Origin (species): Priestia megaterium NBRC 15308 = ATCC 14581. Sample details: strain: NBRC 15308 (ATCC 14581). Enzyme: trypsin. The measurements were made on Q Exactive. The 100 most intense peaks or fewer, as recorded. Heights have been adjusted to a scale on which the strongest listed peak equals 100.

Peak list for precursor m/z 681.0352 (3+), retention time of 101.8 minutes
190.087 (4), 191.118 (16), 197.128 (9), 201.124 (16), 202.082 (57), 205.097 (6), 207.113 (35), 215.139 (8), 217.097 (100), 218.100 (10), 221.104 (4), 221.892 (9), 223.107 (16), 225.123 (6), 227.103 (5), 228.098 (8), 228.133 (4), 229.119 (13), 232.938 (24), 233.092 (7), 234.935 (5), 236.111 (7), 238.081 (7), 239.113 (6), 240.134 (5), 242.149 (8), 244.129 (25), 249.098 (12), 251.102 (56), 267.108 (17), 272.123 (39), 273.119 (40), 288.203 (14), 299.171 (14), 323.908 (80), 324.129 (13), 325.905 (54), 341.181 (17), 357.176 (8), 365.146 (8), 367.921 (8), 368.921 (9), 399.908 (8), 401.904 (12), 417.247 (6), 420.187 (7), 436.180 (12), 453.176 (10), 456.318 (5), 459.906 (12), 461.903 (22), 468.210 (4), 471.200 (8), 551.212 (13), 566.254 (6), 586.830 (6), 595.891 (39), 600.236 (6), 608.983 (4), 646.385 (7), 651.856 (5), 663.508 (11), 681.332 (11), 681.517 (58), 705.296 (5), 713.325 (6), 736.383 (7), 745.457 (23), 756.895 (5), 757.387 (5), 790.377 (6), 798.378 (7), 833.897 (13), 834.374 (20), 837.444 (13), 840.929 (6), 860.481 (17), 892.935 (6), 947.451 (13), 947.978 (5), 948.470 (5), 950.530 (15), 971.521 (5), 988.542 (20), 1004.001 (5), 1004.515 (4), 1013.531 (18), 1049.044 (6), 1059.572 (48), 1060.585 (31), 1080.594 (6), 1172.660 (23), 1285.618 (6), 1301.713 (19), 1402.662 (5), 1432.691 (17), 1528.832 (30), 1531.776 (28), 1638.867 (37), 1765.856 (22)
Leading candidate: DGVIQGAVEIAQDVTKLER
Confidence in the match: very strong
Mods: none
Mass error: -0.7 ppm
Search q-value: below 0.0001
Protein: Sensory box protein (BG04_2955, A0A0B6AAX9)
Location: 106-124
Organism: Priestia megaterium
Stretches of unproven order: D1-V3, I4-Q5, G6-V8, T15-K16, L17-R19
Annotated peaks:
228.133,int(GAV)
244.129,a3
272.123,b3
299.171,int(IQG)
357.176,int(GAVE)
417.247,y3
586.830,y10++
646.385,y5
745.457,y6
860.481,y7
971.521,y8-NH3
988.542,y8
1059.572,y9
1172.660,y10
1301.713,y11
1528.832,y14
1638.867,y15-H2O